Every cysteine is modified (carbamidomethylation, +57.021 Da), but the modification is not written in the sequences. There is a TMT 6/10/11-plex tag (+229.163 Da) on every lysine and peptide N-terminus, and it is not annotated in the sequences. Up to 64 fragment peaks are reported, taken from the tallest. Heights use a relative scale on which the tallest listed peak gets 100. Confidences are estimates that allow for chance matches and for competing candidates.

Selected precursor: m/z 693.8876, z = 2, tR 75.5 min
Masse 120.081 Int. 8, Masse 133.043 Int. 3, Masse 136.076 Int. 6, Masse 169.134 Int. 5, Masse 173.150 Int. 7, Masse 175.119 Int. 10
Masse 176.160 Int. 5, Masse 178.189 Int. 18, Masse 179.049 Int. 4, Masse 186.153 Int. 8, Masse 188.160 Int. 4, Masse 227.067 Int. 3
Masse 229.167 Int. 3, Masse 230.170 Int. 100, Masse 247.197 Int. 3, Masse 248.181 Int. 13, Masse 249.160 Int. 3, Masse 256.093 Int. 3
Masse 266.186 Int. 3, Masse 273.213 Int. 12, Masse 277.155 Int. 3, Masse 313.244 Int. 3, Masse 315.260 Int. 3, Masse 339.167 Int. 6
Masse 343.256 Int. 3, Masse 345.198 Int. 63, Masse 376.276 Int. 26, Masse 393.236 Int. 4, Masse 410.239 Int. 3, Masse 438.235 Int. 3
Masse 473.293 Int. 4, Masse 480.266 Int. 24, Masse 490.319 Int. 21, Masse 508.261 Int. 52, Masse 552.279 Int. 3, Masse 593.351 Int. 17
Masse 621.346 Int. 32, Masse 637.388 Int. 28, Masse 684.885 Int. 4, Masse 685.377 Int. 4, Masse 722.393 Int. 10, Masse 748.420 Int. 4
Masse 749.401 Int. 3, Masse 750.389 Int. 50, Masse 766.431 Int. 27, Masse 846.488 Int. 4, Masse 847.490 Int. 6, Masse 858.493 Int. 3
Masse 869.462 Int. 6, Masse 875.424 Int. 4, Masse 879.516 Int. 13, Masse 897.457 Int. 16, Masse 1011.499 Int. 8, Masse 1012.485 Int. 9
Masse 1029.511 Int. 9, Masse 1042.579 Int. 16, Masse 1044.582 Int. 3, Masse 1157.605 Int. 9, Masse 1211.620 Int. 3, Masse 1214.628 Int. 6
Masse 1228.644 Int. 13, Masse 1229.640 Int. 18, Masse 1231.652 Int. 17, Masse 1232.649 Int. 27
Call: DYIEFNK (99%)
Mods: only the fixed ones
Mass error: +0.7 ppm
Share of listed intensity explained: 68%
Protein match: Zinc-alpha-2-glycoprotein (AZGP1, P25311)
Position in protein: 143-149
Precursor neutral mass: 1385.761 Da
Order not shown by the fragments: none
Annotated peaks: 120.081 is immonium F, 136.076 is immonium Y, 230.170 is cleaved tag, 249.160 is internal YI-28, 277.155 is internal YI, 345.198 is b1, 376.276 is y1, 473.293 is y2-17, 480.266 is a2, 490.319 is y2, 508.261 is b2, 593.351 is a3, 621.346 is b3, 637.388 is y3, 684.885 is prec-18(2+), 685.377 is prec-17(2+), 722.393 is a4, 748.420 is y4-18, 749.401 is y4-17, 750.389 is b4, 766.431 is y4, 869.462 is a5, 879.516 is y5, 897.457 is b5, 1011.499 is b6, 1042.579 is y6

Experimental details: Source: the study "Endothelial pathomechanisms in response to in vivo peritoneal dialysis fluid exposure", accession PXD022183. The sample under study is from Homo sapiens. Digestion protease: trypsin. Fragmentation: HCD; instrument: Q Exactive.